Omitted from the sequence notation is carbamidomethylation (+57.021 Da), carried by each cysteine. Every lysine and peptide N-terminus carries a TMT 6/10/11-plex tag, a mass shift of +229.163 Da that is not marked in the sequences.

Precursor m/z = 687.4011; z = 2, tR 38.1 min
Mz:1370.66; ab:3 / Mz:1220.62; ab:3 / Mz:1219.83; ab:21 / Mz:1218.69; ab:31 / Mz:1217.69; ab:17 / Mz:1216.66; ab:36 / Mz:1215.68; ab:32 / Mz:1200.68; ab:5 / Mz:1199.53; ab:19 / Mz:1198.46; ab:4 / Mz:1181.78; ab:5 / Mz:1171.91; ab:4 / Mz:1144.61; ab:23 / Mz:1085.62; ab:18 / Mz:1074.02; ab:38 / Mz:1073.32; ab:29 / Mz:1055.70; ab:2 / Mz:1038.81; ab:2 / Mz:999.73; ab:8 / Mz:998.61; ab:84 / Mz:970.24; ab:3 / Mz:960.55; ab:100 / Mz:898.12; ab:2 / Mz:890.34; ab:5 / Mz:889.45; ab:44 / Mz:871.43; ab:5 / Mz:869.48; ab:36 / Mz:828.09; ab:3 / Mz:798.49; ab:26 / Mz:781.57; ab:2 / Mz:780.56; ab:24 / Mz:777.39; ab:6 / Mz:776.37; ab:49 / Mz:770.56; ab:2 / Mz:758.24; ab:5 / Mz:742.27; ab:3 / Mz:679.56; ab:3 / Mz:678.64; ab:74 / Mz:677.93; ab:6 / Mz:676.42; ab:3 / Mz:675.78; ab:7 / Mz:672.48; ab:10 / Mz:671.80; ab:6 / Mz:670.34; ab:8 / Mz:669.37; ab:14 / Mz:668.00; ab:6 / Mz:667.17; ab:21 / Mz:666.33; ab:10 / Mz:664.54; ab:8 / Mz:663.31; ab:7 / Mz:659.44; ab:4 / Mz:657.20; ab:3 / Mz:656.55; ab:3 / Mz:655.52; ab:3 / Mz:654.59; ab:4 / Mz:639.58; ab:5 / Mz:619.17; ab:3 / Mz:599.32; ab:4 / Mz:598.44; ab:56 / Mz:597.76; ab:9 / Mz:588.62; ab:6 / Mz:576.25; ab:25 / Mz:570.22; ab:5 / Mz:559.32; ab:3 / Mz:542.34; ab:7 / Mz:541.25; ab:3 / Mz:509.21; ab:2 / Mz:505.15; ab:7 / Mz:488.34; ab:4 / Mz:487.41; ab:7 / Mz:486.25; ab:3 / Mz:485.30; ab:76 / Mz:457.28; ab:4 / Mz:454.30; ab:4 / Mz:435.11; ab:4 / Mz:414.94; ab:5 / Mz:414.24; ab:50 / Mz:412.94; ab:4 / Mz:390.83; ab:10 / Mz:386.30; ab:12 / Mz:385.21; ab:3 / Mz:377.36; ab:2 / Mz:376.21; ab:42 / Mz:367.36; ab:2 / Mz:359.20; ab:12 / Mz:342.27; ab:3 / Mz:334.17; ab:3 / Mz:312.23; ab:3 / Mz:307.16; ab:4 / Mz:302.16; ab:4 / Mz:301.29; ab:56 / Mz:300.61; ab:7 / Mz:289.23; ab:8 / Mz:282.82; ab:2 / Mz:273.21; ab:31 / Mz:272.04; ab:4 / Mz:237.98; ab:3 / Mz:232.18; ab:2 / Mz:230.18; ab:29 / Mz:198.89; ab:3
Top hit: AIALSLAESNR, probability 0.99
Mods: only the fixed ones; Theoretical neutral mass: 1372.7877 Da; Mass error: -0.1 ppm; Intensity explained: 62%; Precursor neutral mass: 1372.788 Da
Ion assignments: 273.21 is a1, 289.23 is y2, 301.29 is b1, 359.20 is y3-17, 376.21 is y3, 377.36 is y3 M+1, 386.30 is a2, 414.24 is b2, 457.28 is a3, 485.30 is b3, 486.25 is b3 M+1, 505.15 is y4, 559.32 is y5-17, 576.25 is y5, 598.44 is b4, 599.32 is b4 M+1, 678.64 is precursor-18(2+), 770.56 is a6, 776.37 is y7, 777.39 is y7 M+1, 780.56 is b6-18, 781.57 is b6-18 M+1, 798.49 is b6, 869.48 is b7, 871.43 is y8-18, 889.45 is y8, 890.34 is y8 M+1, 960.55 is y9, 998.61 is b8, 999.73 is b8 M+1, 1085.62 is b9, 1199.53 is b10, 1200.68 is b10 M+1

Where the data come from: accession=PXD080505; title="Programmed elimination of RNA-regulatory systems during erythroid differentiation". Species listed for the study: Homo sapiens and Mus musculus. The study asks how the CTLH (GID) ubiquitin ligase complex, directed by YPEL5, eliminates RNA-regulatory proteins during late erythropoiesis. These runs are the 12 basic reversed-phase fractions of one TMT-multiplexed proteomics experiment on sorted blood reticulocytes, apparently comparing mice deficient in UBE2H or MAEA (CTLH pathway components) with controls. Sample details: material: sorted blood reticulocytes; method: TMT multiplexed, SPS-MS3 with FAIMS; fraction: BPRP fraction 01. For digestion, trypsin was used. Fragmentation = CID. Fragments were measured at unit resolution, so match them within 0.5 m/z.